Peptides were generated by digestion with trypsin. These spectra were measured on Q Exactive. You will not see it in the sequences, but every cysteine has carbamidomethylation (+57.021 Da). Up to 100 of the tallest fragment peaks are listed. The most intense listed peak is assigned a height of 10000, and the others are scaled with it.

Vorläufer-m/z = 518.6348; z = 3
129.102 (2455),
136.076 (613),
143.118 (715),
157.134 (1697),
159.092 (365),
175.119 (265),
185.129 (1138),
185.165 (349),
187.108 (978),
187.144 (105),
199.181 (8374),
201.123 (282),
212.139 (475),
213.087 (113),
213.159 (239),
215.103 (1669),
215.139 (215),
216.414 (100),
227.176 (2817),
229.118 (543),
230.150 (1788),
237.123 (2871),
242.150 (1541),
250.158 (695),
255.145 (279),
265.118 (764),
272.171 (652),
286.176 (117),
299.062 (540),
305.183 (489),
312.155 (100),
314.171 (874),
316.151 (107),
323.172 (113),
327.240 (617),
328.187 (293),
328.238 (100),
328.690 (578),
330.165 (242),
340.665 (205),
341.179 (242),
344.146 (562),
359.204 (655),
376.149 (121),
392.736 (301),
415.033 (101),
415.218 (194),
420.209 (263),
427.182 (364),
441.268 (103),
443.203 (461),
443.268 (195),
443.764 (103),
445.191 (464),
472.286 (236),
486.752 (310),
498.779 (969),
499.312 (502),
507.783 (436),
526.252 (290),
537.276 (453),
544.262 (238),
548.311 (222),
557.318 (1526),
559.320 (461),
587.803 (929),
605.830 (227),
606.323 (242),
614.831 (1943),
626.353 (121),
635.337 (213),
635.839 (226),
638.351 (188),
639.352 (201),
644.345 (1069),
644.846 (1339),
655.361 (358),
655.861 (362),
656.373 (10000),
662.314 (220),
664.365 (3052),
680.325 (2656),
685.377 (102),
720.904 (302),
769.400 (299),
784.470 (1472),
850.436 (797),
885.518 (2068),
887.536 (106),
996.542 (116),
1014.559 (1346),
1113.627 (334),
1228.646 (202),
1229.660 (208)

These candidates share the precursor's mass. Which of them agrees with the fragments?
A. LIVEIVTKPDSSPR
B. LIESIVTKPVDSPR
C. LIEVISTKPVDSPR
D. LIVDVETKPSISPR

Select D (LIVDVETKPSISPR). Match counts for b and y ions: 8 for A, 6 for B, 6 for C and 20 for D.

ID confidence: 0.99
Fragment ions: 175.119 y1 | 272.171 y2 | 359.204 y3 | 472.286 y4 | 559.320 y5 | 656.373 y6 | 328.690 y6^2 | 784.470 y7 | 392.736 y7^2 | 885.518 y8 | 1014.559 y9 | 507.783 y9^2 | 1113.627 y10 | 557.318 y10^2 | 1228.646 y11 | 614.831 y11^2 | 664.365 y12^2 | 720.904 y13^2 | 227.176 b2 | 441.268 b4 | 255.145 y2-NH3 | 639.352 y6-NH3 | 996.542 y9-H2O | 498.779 y9-H2O^2 | 548.311 y10-H2O^2 | 605.830 y11-H2O^2 | 606.323 y11-NH3^2 | 655.361 y12-H2O^2 | 199.181 a2 | 185.165 internal-IV-CO | 187.108 internal-VD-CO | 201.123 internal-SI | 212.139 internal-TK-H2O | 213.159 internal-IV | 215.103 internal-VD | 229.118 internal-VE | 230.150 internal-TK | 312.155 internal-VET-H2O | 314.171 internal-VDV | 328.187 internal-IVD | 330.165 internal-VET | 344.146 internal-DVE | 445.191 internal-DVET | 655.861 y12-H2O^2 M+1 | 1229.660 y11 M+1
Likely interfering peptide: ALGIPYDGTK, charge 2, m/z 517.78; its peaks: 185.129 b2 | 242.150 b3 | 305.183 y3 | 420.209 y4 | 680.325 y6 | 850.436 y8